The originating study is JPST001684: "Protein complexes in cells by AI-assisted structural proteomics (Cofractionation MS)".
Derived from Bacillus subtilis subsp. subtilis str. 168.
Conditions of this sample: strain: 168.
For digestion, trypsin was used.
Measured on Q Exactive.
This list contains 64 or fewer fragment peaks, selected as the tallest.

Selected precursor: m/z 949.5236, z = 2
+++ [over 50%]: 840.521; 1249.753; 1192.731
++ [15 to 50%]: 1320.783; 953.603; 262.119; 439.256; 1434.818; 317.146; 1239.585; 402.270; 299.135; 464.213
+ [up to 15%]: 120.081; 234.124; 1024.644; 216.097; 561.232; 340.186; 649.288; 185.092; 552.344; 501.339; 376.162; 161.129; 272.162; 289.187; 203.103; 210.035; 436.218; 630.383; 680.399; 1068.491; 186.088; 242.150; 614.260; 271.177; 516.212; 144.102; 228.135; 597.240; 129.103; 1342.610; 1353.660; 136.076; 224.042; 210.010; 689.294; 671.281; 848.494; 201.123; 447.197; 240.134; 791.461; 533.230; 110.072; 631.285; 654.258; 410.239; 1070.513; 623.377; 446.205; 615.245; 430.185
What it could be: no reliable match